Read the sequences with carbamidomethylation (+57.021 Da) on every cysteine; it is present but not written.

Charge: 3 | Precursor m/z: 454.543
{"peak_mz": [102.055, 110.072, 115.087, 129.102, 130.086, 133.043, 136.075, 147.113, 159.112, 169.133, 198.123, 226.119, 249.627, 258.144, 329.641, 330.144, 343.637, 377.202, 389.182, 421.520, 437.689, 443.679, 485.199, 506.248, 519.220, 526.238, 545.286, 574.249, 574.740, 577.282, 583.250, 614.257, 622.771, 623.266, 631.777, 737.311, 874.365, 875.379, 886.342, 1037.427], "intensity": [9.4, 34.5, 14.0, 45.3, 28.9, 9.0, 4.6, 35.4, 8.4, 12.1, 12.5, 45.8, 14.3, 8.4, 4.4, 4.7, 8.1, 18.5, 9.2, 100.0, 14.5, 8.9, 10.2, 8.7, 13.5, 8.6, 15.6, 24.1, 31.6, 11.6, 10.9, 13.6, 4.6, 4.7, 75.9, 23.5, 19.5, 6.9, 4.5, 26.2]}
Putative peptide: VPQYHCAETEK (confidence 0.99)
Formula: C58H88N16O20S
Calculated mass: 1360.6082 Da
Cleavages seen: 9 of 10
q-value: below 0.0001
Precursor neutral mass: 1360.607 Da
Labelled peaks: 421.520 y10+++, 631.777 y10++, 226.119 internal PQ, 129.102 y1-H2O+, 147.113 y1+, 110.072 imm(H), 574.740 y9-NH3++, 130.086 y1-NH3+, 1037.427 y8+, 574.249 y9-H2O++, 737.311 y6+, 874.365 y7+, 377.202 y3+, 437.689 y7++, 519.220 y8++, 198.123 internal PQ-CO, 169.133 a2+, 577.282 y5+, 583.250 y9++, 102.055 imm(E), 389.182 internal PQY, 133.043 imm(C(cam)), 506.248 y4+, 526.238 internal PQYH, 258.144 y2-H2O+, 623.266 y10-NH3++, 136.075 imm(Y), 622.771 y10-H2O++

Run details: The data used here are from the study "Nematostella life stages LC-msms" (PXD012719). Taxonomy: Nematostella vectensis. Enzyme: trypsin. Fragmentation was carried out by HCD, with Q Exactive as the instrument.